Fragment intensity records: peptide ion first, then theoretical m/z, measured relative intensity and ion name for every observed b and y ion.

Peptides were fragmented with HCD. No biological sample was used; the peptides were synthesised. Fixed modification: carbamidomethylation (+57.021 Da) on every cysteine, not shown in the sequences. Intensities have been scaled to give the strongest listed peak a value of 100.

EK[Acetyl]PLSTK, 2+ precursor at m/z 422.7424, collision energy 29
147.113; 10 [y1]
248.160; 7 [y2]
273.168; 9 [y5^2+]
299.166; 2 [b5^2+]
300.155; 11 [b2]
335.193; 29 [y3]
358.221; 3 [y6^2+]
448.277; 9 [y4]
545.329; 100 [y5]
715.435; 1 [y6]

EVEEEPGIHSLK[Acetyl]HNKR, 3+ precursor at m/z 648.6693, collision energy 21
175.119; 2 [y1]
229.118; 17 [b2]
358.161; 4 [b3]
487.203; 3 [b4]
531.302; 3 [y8^2+]
616.246; 4 [b5]
616.355; 6 [y10^2+]
664.881; 100 [y11^2+]
729.402; 33 [y12^2+]
793.924; 43 [y13^2+]
858.445; 98 [y14^2+]

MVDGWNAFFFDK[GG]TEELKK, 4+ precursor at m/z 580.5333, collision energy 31
147.113; 11 [y1]
231.116; 12 [b2]
275.208; 8 [y2]
346.143; 3 [b3]
388.292; 6 [y3]
403.165; 4 [b4]
417.891; 2 [y9^3+]
466.914; 5 [y10^3+]
495.285; 10 [y7^2+]
515.936; 3 [y11^3+]
517.334; 6 [y4]
552.798; 18 [y8^2+]
589.244; 6 [b5]
626.333; 61 [y9^2+]
646.377; 7 [y5]
699.867; 100 [y10^2+]
703.287; 18 [b6]
747.425; 12 [y6]
773.401; 58 [y11^2+]
774.324; 10 [b7]
808.920; 21 [y12^2+]
865.941; 15 [y13^2+]
921.392; 1 [b8]
987.491; 3 [y15^2+]
989.563; 7 [y7]
1045.005; 2 [y16^2+]
1104.589; 11 [y8]
1251.658; 8 [y9]
1398.726; 2 [y10]

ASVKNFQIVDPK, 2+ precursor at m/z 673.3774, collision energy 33
147.113; 8 [y1]
159.076; 2 [b2]
244.166; 100 [y2]
258.145; 1 [b3]
359.193; 5 [y3]
386.240; 2 [b4]
458.261; 3 [y4]
500.283; 5 [b5]
544.809; 3 [y9^2+]
571.345; 2 [y5]
647.351; 4 [b6]
699.404; 2 [y6]
775.410; 5 [b7]
846.472; 7 [y7]
888.494; 4 [b8]
960.515; 13 [y8]
987.562; 2 [b9]
1088.610; 6 [y9]
1102.589; 15 [b10]

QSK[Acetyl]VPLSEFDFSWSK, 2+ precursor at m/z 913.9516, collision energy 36
147.113; 11 [y1]
216.098; 10 [b2]
234.145; 32 [y2]
386.203; 100 [b3]
420.224; 24 [y3]
485.272; 10 [b4]
507.256; 31 [y4]
654.325; 45 [y5]
769.352; 20 [y6]
916.420; 18 [y7]
1045.463; 8 [y8]
1132.495; 28 [y9]
1245.579; 10 [y10]
1342.631; 78 [y11]
1441.700; 6 [y12]

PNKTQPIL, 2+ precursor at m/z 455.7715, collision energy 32
132.102; 54 [y1]
212.103; 56 [b2]
245.186; 17 [y2]
285.156; 6 [b5^2+]
333.682; 100 [b6^2+]
340.198; 38 [b3]
342.239; 44 [y3]
390.224; 38 [b7^2+]
441.246; 23 [b4]
470.297; 6 [y4]
569.304; 85 [b5]
571.345; 8 [y5]
666.357; 15 [b6]
699.440; 17 [y6]
779.441; 12 [b7]
813.483; 33 [y7]

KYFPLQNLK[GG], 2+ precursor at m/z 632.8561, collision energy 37
261.156; 100 [y1]
292.166; 16 [b2]
325.189; 2 [b5^2+]
374.240; 44 [y2]
439.234; 47 [b3]
488.283; 13 [y3]
536.287; 5 [b4]
616.341; 3 [y4]
649.371; 16 [b5]
729.425; 3 [y5]
777.429; 15 [b6]
826.478; 28 [y6]
891.472; 14 [b7]
973.547; 10 [y7]
1004.556; 11 [b8]

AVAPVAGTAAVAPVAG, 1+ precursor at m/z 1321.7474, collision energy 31
171.113; 3 [b2]
242.150; 8 [b3]
339.203; 24 [b4]
343.198; 29 [y4]
414.235; 12 [y5]
438.271; 19 [b5]
509.308; 28 [b6]
566.330; 10 [b7]
584.340; 3 [y7]
667.377; 64 [b8]
738.414; 100 [b9]
809.452; 80 [b10]
908.520; 36 [b11]
979.557; 16 [b12]
1076.610; 2 [b13]
1080.605; 2 [y13]

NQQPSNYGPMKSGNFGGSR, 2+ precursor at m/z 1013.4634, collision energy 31
175.119; 6 [y1]
243.109; 88 [b2]
262.151; 2 [y2]
319.172; 4 [y3]
371.167; 58 [b3]
376.194; 13 [y4]
523.262; 8 [y5]
555.252; 2 [b5]
569.277; 2 [y11^2+]
597.788; 4 [y12^2+]
637.305; 4 [y6]
669.295; 3 [b6]
679.320; 6 [y13^2+]
694.327; 20 [y7]
736.341; 5 [y14^2+]
779.857; 5 [y15^2+]
781.359; 45 [y8]
828.383; 100 [y16^2+]
832.358; 8 [b7]
889.380; 3 [b8]
892.413; 10 [y17^2+]
909.454; 15 [y9]
956.442; 4 [y18^2+]
1040.494; 4 [y10]
1137.547; 30 [y11]
1194.568; 58 [y12]
1357.632; 19 [y13]
1471.675; 7 [y14]
1558.707; 6 [y15]
1655.760; 46 [y16]
1783.818; 2 [y17]